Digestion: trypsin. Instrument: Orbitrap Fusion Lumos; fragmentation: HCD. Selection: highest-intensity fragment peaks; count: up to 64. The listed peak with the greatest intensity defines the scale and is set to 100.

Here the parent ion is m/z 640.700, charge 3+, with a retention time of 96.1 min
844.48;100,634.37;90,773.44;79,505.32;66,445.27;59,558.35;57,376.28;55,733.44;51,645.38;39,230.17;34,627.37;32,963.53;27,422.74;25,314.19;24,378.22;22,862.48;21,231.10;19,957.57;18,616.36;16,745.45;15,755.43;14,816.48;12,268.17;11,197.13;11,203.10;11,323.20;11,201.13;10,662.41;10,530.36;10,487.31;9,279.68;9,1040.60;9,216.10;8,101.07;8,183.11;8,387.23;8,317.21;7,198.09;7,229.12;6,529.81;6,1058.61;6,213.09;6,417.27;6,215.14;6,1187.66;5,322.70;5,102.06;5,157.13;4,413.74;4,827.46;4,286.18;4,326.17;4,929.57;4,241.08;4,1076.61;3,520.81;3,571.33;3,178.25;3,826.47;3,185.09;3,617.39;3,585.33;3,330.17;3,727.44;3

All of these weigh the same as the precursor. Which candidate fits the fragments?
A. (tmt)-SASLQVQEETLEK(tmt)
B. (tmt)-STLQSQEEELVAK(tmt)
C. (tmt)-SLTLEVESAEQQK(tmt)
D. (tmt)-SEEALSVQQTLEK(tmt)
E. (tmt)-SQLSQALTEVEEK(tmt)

E = (tmt)-SQLSQALTEVEEK(tmt). The b and y ions that match come to 3 for A, 2 for B, 2 for C, 3 for D and 16 for E.

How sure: near certain, 99%
Peaks accounted for:
376.28  y1
505.32  y2
634.37  y3
733.44  y4
862.48  y5
963.53  y6
1076.61  y7
317.21  b1
445.27  b2
558.35  b3
645.38  b4
773.44  b5
844.48  b6
957.57  b7
1058.61  b8
1187.66  b9
487.31  y2-H2O
616.36  y3-H2O
627.37  b4-H2O
755.43  b5-H2O
826.47  b6-H2O
827.46  b6-NH3
1040.60  b8-H2O
417.27  a2
530.36  a3
617.39  a4
745.45  a5
816.48  a6
929.57  a7
183.11  int. LS-H2O
197.13  int. LT-H2O
198.09  int. SQ-H2O
201.13  int. LS
203.10  int. TE-CO
213.09  int. TE-H2O
215.14  int. LT
216.10  int. SQ
229.12  int. EV
231.10  int. TE
268.17  int. ALT-H2O
286.18  int. ALT
330.17  int. TEV
101.07  imm(Q)
102.06  imm(E)
230.17  cleaved tag